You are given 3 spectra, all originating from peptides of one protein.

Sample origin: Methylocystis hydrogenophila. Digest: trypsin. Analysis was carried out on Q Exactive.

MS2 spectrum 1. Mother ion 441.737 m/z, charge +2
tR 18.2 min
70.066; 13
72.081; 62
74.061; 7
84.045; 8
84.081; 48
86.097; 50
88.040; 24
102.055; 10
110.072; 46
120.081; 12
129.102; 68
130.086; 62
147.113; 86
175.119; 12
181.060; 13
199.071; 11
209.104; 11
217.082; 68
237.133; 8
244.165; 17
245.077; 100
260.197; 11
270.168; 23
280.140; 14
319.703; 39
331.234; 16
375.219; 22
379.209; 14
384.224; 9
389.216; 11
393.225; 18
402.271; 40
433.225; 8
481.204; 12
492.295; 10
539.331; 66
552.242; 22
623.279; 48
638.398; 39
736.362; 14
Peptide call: DEVHAAIK [confident, 99%]
Peak identities: 72.08 (imm. V) | 84.05 (imm. E-H2O) | 84.08 (imm. K-NH3) | 86.10 (imm. L/I) | 88.04 (a1) | 102.06 (imm. E) | 110.07 (imm. H) | 129.10 (y1-H2O) | 130.09 (y1-NH3) | 147.11 (y1) | 209.10 (int. HA) | 217.08 (a2) | 237.13 (int. VH) | 245.08 (b2) | 260.20 (y2) | 270.17 (y5^2+) | 280.14 (int. HAA) | 319.70 (y6^2+) | 331.23 (y3) | 375.22 (y7-H2O^2+) | 379.21 (int. VHAA) | 384.22 (y7^2+) | 393.23 (int. HAAI) | 402.27 (y4) | 433.23 (precursor-NH3^2+) | 481.20 (b4) | 539.33 (y5) | 552.24 (b5) | 623.28 (b6) | 638.40 (y6) | 736.36 (b7)

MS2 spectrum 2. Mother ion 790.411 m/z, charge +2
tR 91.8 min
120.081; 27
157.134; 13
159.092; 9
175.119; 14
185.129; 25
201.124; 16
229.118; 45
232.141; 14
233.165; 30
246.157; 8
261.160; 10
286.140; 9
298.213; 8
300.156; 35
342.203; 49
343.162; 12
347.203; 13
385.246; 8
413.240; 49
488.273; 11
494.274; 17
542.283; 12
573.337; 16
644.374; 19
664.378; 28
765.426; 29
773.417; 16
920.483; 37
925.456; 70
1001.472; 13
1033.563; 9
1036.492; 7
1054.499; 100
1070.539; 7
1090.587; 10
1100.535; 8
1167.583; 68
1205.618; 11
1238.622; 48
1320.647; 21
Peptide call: IDIALEC(cam)TGLFTAR [confident, 99%]
Peak identities: 120.08 (imm. F) | 157.13 (int. IA-CO) | 175.12 (y1) | 185.13 (int. IA) | 201.12 (a2) | 229.12 (b2) | 233.17 (int. LF-CO) | 246.16 (y2) | 261.16 (int. LF) | 298.21 (int. IAL) | 300.16 (int. DIA) | 342.20 (b3) | 347.20 (y3) | 385.25 (a4) | 413.24 (b4) | 494.27 (y4) | 664.38 (y6) | 765.43 (y7) | 925.46 (y8) | 1036.49 (y9-H2O) | 1054.50 (y9) | 1167.58 (y10) | 1238.62 (y11)

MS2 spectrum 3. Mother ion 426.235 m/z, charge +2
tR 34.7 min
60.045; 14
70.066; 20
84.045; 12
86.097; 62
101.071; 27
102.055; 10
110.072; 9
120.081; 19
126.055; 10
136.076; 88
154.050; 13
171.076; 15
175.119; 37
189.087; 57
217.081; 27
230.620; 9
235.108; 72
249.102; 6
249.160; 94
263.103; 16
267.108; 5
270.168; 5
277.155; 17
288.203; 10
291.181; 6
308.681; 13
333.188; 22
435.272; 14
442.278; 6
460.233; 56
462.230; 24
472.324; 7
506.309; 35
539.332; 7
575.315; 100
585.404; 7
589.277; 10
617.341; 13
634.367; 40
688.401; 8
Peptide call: YIIETGR [confident, 99%]
Peak identities: 84.05 (imm. E-H2O) | 86.10 (imm. L/I) | 102.06 (imm. E) | 136.08 (imm. Y) | 175.12 (y1) | 249.16 (a2) | 277.16 (b2) | 333.19 (y3) | 462.23 (y4) | 575.32 (y5) | 688.40 (y6)

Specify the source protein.
Glyceraldehyde-3-phosphate dehydrogenase (gap, A0ABX6ELL7, Methylocystis rosea).

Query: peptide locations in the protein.
YIIETGR (20-26), IDIALECTGLFTAR (92-105), DEVHAAIK (256-263).

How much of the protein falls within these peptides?
29 of 335 residues; coverage 9%.